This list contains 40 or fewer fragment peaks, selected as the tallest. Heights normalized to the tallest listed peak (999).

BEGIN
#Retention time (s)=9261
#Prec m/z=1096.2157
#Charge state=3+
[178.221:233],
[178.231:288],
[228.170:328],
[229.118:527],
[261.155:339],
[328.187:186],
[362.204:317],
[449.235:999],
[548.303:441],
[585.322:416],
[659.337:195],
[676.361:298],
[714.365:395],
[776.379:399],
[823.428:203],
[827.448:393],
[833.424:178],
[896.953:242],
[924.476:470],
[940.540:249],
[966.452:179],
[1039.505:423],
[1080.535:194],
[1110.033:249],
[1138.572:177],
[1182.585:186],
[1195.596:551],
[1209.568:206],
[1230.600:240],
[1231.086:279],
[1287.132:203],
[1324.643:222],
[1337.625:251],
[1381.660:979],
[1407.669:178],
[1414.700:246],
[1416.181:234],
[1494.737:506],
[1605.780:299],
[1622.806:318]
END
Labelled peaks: 228.17 = int. VK; 229.12 = b2; 261.16 = y2; 328.19 = b3; 362.20 = y3; 449.24 = y4; 548.30 = y5; 585.32 = b5; 659.34 = y6-NH3; 676.36 = y6; 714.37 = b6; 776.38 = b13^2; 823.43 = y7; 827.45 = b7; 896.95 = b15^2; 924.48 = y8; 940.54 = b8; 1039.51 = y9; 1138.57 = y10; 1195.60 = y11; 1230.60 = y22^2; 1287.13 = y23^2; 1324.64 = y12; 1381.66 = y13; 1407.67 = y25-NH3^2; 1414.70 = b12; 1416.18 = y25^2; 1494.74 = y14; 1605.78 = y15-NH3; 1622.81 = y15
Putative IDs: {"IDVKEELLESEEHLQLGEGVDTFQVSTNK": "99%"}
Modified residues: none; Chemical formula: C142H228N36O53; Calculated mass: 3285.6252 Da; Mass error: +0.0 ppm; Matched intensity: 83%; Bond coverage: 23 of 28; Species: Mus musculus; Observed mass: 3285.625 Da; Order taken from the database: I1-D2, E9-E12, N28-K29

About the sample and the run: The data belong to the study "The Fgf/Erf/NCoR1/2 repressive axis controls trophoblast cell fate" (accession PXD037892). Biological source: Mus musculus. Anti-FLAG M2 co-immunoprecipitation from nuclear extracts of Tbl1x-3xFlag trophoblast stem cells; on-bead trypsin/LysC digestion; nano RSLC coupled to Orbitrap Fusion Lumos or Q Exactive HF. The sample: strain: TSGFP trophoblast stem cell line; material: trophoblast stem cells; genotype: Tbl1x-3xFlag overexpression; treatment: PD0325901; dose: 3 µM; extract: anti-FLAG co-immunoprecipitation of nuclear extract, on-bead digest; method: Orbitrap Fusion Lumos. Digestion: trypsin. Frag. method: HCD.